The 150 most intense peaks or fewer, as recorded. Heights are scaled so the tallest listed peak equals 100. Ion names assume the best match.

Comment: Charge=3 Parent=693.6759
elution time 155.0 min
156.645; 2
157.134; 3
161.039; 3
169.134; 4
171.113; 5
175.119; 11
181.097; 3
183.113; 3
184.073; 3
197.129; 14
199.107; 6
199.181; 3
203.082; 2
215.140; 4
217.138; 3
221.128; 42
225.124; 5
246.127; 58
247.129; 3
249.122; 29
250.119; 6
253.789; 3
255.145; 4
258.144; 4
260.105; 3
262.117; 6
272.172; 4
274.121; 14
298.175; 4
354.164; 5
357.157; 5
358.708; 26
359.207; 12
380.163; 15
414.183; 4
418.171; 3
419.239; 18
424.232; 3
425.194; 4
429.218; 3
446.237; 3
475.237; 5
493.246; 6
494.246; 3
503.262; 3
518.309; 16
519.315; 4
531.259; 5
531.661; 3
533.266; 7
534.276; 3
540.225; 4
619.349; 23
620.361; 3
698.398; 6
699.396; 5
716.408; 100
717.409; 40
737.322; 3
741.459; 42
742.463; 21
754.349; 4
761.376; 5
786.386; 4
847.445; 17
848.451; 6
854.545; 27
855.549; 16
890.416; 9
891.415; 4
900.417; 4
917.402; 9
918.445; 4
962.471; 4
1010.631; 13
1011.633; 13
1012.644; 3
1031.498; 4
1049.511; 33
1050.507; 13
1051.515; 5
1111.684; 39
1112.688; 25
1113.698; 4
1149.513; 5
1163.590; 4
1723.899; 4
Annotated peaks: 175.119 is y1 +R, 272.172 is y2 +P, 419.239 is y3 +F, 518.309 is y4 +V, 619.349 is y5 +T, 716.408 is y6 +P, 358.708 is y6(2+), 847.445 is y7 +M, 424.232 is y7(2+), 962.471 is y8 +D, 1049.511 is y9 +S, 249.122 is b2 +TF, 380.163 is b3 +M, 493.246 is b4 +L, 754.349 is b6 +FN, 255.145 is y2-17, 698.398 is y6-18, 1031.498 is y9-18, 475.237 is b4-18, 737.322 is b6-17, 221.128 is a2, 171.113 is int. PT-28, 181.097 is int. PT-18, 199.107 is int. PT, 262.117 is int. FN, 298.175 is int. PTV, 429.218 is int. MPTV, 359.207 is y6(2+)+i, 494.246 is b4+i, 519.315 is y4+i, 699.396 is y6-18+i, 717.409 is y6+i, 848.451 is y7+i, 1050.507 is y9+i, 1051.515 is y9+2i
Proposed peptides:
- TFMLFNYLSDMPTVFPR, probability 99%
Modifications: none
Molecular formula: C98H143N21O25S2
Bonds covered: 13 of 16
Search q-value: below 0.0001
Protein: 15-oxoprostaglandin 13-reductase (NEMVEDRAFT_v1g82630, A7RIK0)
Protein positions: 277-293
Stretches of unproven order: T1-F2, F5-N6, Y7-L8
Looks chimeric with: C[Carbamidomethyl]ITGVLPTLAALR (2+, m/z 692.90): 274.121 is b2, 531.259 is b5, 741.459 is y7, 854.545 is y8, 1010.631 is y10, 1111.684 is y11

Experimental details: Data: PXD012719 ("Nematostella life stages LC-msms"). Sample from Nematostella vectensis. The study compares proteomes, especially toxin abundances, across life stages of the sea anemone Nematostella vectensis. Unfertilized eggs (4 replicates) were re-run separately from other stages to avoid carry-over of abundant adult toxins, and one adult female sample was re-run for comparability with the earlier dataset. The proteins underwent trypsin digestion. The spectra come from Q Exactive, and fragmentation was by HCD.